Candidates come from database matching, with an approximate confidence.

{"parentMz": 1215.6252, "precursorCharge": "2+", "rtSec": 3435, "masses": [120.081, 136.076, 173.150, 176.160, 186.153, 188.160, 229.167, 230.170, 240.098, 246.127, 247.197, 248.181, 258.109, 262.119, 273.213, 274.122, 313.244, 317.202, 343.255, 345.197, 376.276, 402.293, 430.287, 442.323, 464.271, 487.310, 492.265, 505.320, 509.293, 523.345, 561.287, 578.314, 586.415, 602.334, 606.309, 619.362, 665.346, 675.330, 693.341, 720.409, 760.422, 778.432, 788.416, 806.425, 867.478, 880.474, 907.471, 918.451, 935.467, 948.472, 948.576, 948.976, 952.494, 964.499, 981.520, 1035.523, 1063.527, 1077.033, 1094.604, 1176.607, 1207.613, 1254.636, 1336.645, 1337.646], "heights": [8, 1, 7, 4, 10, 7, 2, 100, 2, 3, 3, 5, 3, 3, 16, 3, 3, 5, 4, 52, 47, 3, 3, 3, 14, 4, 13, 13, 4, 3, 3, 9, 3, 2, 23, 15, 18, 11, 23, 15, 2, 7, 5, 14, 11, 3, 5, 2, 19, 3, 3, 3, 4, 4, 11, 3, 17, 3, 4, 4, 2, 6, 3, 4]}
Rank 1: (tmt)-DFNSLEQLC(cam)INFTNEK(tmt) - confident, 99%
Mods: a TMT 6/10/11-plex tag on the N-terminus, carbamidomethylation on C9 and a TMT 6/10/11-plex tag on K16 | Formula: C101[13C]8H170N24[15N]2O34S | Monoisotopic mass: 2429.2303 Da | Matched intensity: 82% | Neutral mass: 2429.236 Da | Order not fixed by the main ion series: none
Fragment annotation: 120.081 F immonium | 230.170 whole tag | 240.098 int(EQ-H2O) | 246.127 int(LC(cam)-CO) | 258.109 int(EQ) | 262.119 int(FN) | 274.122 int(LC(cam)) | 317.202 a1+ | 345.197 b1+ | 376.276 y1+ | 464.271 a2+ | 487.310 y2-H2O+ | 492.265 b2+ | 505.320 y2+ | 578.314 a3+ | 602.334 y3-NH3+ | 606.309 b3+ | 619.362 y3+ | 665.346 a4+ | 675.330 b4-H2O+ | 693.341 b4+ | 720.409 y4+ | 778.432 a5+ | 788.416 b5-H2O+ | 806.425 b5+ | 867.478 y5+ | 907.471 a6+ | 935.467 b6+ | 964.499 y6-NH3+ | 981.520 y6+ | 1063.527 b7+ | 1094.604 y7+ | 1176.607 b8+ | 1254.636 y8+ | 1336.645 b9+ | 1337.646 b9+ 13C

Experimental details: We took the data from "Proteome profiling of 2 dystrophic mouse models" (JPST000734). Organism of origin: Mus musculus. Sample conditions: strain: C57BL/6 background; material: tibialis anterior muscle; health: mixed: healthy and Duchenne muscular dystrophy models; time: 80 weeks of age; multiplexed genotypes: wild type, mdx, mdx52 (3 mice each); fraction: IEF fraction 24. The proteins had been digested by trypsin. The fragmentation method was HCD, and the measurements were made on Q Exactive.